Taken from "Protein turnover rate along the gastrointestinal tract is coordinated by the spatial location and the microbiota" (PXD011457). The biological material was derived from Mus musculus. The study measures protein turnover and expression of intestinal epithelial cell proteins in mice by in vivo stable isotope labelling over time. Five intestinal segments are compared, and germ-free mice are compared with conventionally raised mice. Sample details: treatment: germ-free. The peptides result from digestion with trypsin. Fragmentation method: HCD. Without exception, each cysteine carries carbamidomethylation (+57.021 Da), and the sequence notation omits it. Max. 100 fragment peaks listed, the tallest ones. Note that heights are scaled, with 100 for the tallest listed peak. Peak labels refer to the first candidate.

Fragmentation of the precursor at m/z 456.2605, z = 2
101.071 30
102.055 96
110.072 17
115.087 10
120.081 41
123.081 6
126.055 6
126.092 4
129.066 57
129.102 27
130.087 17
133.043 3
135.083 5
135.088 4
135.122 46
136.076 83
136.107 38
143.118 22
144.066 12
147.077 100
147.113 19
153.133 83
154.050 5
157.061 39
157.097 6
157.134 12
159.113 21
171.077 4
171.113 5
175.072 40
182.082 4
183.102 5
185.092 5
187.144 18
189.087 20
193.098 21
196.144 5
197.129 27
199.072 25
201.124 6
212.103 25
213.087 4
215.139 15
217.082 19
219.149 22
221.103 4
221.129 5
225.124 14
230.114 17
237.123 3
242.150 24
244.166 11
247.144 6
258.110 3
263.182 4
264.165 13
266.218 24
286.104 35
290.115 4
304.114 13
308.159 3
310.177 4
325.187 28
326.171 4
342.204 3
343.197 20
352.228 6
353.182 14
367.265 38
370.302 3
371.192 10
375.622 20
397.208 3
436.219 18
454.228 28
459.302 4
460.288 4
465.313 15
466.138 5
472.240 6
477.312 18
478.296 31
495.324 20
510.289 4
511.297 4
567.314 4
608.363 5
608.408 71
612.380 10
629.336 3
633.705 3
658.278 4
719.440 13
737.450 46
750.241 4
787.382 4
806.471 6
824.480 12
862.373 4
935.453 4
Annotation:
y1 153.133
y2 266.218
y3 367.265
y4 495.324
y5 608.408
y6 737.450
y7 824.480
b2 175.072
b3 304.114
y1-H2O 135.122
y1-NH3 136.107
y4-H2O 477.312
y4-NH3 478.296
y6-H2O 719.440
y7-H2O 806.471
b2-H2O 157.061
b3-H2O 286.104
a2 147.077
int LQT-H2O 325.187
int LQT 343.197
int ELQ-H2O 353.182
int ELQ 371.192
int ELQT 472.240
Imm-Q 101.071
Imm-E 102.055
Leading candidate: SSELQTIK(+6.02)
Match confidence: 0.99
Lower-ranked matches: none
Molecular formula: C32[13C]6H68N10O15
Monoisotopic mass: 910.5067 Da
Error: -0.3 ppm
Cleavages seen: 7 of 7
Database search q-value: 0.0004
Protein: RNA-binding protein Raly (Raly, Q64012)
Position in protein: 184-191
Species: Mus musculus
Observed mass: 910.506 Da
Order not shown by the fragments: none